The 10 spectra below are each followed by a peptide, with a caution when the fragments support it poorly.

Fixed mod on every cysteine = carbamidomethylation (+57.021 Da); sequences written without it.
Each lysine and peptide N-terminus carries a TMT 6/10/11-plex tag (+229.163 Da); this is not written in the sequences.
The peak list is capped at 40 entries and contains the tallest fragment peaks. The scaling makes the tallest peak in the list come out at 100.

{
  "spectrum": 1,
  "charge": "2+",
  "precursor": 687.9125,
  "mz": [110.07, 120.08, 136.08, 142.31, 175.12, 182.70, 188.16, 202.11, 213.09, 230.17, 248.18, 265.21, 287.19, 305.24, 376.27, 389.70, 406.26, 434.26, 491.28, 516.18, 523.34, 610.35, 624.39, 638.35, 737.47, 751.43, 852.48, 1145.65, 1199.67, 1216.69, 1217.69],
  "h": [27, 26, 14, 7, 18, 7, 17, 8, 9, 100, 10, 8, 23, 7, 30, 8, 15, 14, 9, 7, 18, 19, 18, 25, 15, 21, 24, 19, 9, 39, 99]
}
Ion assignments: 376.27 is y1+ | 523.34 is y2+ | 624.39 is y3+ | 737.47 is y4+ | 287.19 is b1+ | 434.26 is b2+ | 491.28 is b3+ | 638.35 is b4+ | 751.43 is b5+ | 852.48 is b6+ | 406.26 is a2+ | 610.35 is a4+ | 120.08 is F immonium | 230.17 is intact tag
Top hit: GFGFLTFK (0.99)

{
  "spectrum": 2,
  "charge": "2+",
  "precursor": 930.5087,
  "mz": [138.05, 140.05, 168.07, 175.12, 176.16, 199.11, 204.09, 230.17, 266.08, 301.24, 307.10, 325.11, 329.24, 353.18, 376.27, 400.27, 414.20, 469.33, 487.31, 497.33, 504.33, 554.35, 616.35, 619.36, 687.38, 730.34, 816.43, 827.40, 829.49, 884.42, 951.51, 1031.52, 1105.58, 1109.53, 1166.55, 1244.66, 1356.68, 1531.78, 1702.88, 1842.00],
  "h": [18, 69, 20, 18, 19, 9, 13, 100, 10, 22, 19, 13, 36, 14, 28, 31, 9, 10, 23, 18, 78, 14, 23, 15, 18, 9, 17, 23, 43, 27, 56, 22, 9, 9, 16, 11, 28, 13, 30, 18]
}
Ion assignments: 376.27 is y1+ | 504.33 is y2+ | 619.36 is y3+ | 829.49 is y5+ | 1244.66 is y9+ | 1531.78 is y12+ | 329.24 is b1+ | 400.27 is b2+ | 487.31 is b3+ | 616.35 is b4+ | 687.38 is b5+ | 816.43 is b6+ | 1031.52 is b8+ | 1356.68 is b11+ | 301.24 is a1+ | 199.11 is int TP | 230.17 is intact tag
Top hit: VASEAENTPIDQK (0.99)

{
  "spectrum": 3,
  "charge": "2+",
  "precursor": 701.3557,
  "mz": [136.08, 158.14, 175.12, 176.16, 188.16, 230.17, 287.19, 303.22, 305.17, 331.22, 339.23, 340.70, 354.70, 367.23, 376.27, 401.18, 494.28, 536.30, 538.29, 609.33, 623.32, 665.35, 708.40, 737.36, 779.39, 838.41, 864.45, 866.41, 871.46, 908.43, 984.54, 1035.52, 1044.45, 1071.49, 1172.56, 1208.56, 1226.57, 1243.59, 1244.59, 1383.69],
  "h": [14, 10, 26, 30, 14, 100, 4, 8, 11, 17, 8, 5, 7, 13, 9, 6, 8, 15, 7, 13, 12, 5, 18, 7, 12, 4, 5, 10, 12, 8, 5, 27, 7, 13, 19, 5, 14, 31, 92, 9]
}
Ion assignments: 376.27 is y1+ | 536.30 is y2+ | 665.35 is y3+ | 779.39 is y4+ | 908.43 is y5+ | 1071.49 is y6+ | 331.22 is b1+ | 494.28 is b2+ | 623.32 is b3+ | 737.36 is b4+ | 866.41 is b5+ | 303.22 is a1+ | 838.41 is a5+ | 136.08 is Y immonium | 230.17 is intact tag
Top hit: TYENECK (0.99)

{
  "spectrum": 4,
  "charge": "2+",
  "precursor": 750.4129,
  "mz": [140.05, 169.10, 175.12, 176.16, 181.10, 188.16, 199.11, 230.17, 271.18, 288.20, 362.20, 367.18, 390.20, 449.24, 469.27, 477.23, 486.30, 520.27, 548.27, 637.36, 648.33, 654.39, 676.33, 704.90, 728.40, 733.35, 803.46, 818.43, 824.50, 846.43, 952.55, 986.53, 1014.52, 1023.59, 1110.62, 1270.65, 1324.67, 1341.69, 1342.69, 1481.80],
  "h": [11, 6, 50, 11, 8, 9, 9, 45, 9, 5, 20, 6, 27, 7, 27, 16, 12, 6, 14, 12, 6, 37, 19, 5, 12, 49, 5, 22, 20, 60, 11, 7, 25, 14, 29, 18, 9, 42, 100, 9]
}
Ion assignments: 175.12 is y1+ | 288.20 is y2+ | 486.30 is y4+ | 654.39 is y6+ | 824.50 is y8+ | 952.55 is y9+ | 1023.59 is y10+ | 1110.62 is y11+ | 390.20 is b1+ | 477.23 is b2+ | 548.27 is b3+ | 676.33 is b4+ | 733.35 is b5+ | 846.43 is b6+ | 1014.52 is b8+ | 271.18 is y2-NH3+ | 469.27 is y4-NH3+ | 637.36 is y6-NH3+ | 362.20 is a1+ | 449.24 is a2+ | 520.27 is a3+ | 648.33 is a4+ | 818.43 is a6+ | 986.53 is a8+ | 169.10 is int PA | 181.10 is int PT-H2O | 199.11 is int PT | 230.17 is intact tag
Top hit: CSAQGLPAPTIR (0.99)

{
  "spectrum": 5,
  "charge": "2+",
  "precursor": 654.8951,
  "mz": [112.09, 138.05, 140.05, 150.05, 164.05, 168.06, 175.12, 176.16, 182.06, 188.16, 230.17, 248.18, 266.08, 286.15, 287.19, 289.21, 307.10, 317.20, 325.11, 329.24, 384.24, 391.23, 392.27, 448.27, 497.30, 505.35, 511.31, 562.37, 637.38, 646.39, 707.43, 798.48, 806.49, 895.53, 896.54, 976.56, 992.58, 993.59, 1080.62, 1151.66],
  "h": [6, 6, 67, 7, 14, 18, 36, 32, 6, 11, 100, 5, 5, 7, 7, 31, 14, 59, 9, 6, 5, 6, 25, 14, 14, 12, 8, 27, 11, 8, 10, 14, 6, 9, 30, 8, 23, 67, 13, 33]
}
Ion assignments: 175.12 is y1+ | 798.48 is y7+ | 895.53 is y8+ | 448.27 is y8++ | 992.58 is y9+ | 317.20 is b1+ | 511.31 is b3+ | 707.43 is b5+ | 806.49 is b6+ | 286.15 is y2-NH3+ | 391.23 is y7-NH3++ | 289.21 is a1+ | 112.09 is R-NH3 immonium | 230.17 is intact tag
Top hit: SPPPVVTVQR (0.99)

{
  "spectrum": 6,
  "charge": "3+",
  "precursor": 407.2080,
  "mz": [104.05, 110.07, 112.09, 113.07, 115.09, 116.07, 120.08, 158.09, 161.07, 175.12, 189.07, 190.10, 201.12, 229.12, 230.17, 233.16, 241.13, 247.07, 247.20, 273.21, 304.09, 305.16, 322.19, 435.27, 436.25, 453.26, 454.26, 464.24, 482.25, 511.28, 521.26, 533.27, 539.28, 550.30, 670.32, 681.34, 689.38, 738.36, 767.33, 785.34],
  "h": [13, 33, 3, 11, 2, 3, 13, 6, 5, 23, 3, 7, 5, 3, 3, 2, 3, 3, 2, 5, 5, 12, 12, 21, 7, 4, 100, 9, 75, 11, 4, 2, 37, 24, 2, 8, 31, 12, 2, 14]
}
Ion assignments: 175.12 is y1+ | 322.19 is y2+ | 435.27 is y3+ | 550.30 is y4+ | 681.34 is y5+ | 738.36 is y6+ | 482.25 is b2+ | 539.28 is b3+ | 670.32 is b4+ | 785.34 is b5+ | 158.09 is y1-NH3+ | 305.16 is y2-NH3+ | 533.27 is y4-NH3+ | 464.24 is b2-H2O+ | 521.26 is b3-H2O+ | 767.33 is b5-H2O+ | 454.26 is a2+ | 511.28 is a3+ | 161.07 is int GM-CO | 189.07 is int GM | 201.12 is int DI-CO | 229.12 is int DI | 247.07 is int MD | 304.09 is int GMD | 104.05 is M immonium | 110.07 is H immonium | 112.09 is R-NH3 immonium | 120.08 is F immonium | 230.17 is intact tag
Top hit: DHGMDIFR (0.99)

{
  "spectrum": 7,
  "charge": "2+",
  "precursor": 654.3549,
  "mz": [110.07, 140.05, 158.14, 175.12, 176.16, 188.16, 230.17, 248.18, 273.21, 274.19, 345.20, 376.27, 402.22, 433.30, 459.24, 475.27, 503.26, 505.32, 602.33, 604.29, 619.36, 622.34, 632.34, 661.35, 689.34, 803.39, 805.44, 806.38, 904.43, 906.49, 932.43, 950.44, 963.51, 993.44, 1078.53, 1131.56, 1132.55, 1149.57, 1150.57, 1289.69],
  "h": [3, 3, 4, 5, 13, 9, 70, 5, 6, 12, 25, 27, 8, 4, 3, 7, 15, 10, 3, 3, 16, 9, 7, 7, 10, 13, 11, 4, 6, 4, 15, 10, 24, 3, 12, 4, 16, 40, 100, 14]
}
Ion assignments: 376.27 is y1+ | 433.30 is y2+ | 604.29 is b3+ | 932.43 is b7+ | 904.43 is a7+ | 230.17 is intact tag
Top hit: CVDVGDGK (0.60)

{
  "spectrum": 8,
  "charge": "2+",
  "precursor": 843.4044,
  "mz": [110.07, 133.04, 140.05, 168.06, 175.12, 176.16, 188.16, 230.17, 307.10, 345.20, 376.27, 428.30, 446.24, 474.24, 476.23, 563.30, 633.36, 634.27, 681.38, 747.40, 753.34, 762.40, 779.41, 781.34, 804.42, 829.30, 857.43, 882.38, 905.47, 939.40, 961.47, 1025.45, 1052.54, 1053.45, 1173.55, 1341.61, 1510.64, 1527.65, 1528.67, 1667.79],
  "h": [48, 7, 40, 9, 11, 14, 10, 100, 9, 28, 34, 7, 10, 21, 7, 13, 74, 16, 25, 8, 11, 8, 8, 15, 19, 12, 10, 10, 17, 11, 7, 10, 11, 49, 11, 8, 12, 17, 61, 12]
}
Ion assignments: 376.27 is y1+ | 633.36 is y3+ | 747.40 is y4+ | 804.42 is y5+ | 905.47 is y6+ | 1052.54 is y7+ | 1341.61 is y9+ | 345.20 is b1+ | 474.24 is b2+ | 634.27 is b3+ | 781.34 is b4+ | 882.38 is b5+ | 939.40 is b6+ | 1053.45 is b7+ | 446.24 is a2+ | 753.34 is a4+ | 1025.45 is a7+ | 133.04 is C(cam) immonium | 230.17 is intact tag
Top hit: DECFTGNPCK (0.99)

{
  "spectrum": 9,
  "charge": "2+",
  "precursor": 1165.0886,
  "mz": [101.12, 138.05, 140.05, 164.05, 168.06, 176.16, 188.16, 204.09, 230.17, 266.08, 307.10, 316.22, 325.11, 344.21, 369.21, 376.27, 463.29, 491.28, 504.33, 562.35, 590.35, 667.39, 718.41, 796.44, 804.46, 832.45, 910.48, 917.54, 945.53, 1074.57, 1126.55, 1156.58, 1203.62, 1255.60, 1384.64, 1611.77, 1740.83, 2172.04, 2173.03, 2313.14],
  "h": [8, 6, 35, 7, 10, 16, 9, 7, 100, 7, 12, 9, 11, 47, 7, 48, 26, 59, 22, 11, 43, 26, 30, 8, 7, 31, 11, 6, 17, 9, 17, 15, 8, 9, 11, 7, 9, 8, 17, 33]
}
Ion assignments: 376.27 is y1+ | 504.33 is y2+ | 667.39 is y3+ | 796.44 is y4+ | 910.48 is y5+ | 1126.55 is y7+ | 1255.60 is y8+ | 1384.64 is y9+ | 1611.77 is y11+ | 344.21 is b1+ | 491.28 is b2+ | 590.35 is b3+ | 718.41 is b4+ | 832.45 is b5+ | 945.53 is b6+ | 1074.57 is b7+ | 1203.62 is b8+ | 316.22 is a1+ | 463.29 is a2+ | 562.35 is a3+ | 804.46 is a5+ | 917.54 is a6+ | 1156.58 is precursor-NH3++ | 230.17 is intact tag
Top hit: NFVQNIEESENEYQK (0.99)

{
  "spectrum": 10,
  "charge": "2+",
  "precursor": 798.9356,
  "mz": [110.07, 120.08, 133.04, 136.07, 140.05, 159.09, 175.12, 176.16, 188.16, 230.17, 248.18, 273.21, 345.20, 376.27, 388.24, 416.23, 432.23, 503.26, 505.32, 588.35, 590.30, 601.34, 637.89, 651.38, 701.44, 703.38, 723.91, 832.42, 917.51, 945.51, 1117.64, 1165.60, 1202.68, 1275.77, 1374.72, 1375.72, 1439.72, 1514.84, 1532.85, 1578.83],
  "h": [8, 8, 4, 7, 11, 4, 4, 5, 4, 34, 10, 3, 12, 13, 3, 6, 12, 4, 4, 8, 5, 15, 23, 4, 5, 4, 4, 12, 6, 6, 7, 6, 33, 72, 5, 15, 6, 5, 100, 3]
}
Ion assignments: 376.27 is y1+ | 505.32 is y2+ | 345.20 is b1+ | 416.23 is b2+ | 503.26 is b3+ | 590.30 is b4+ | 703.38 is b5+ | 832.42 is b6+ | 945.51 is b7+ | 588.35 is y3-CH4SO+ | 701.44 is y4-CH4SO+ | 388.24 is a2+ | 917.51 is a7+ | 230.17 is intact tag
Top hit: DASSLEIM[Oxidation]EK (0.90)

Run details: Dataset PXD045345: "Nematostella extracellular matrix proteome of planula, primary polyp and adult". The biological material was derived from Nematostella vectensis. Enzyme used for proteolysis: trypsin. Acquired on Q Exactive.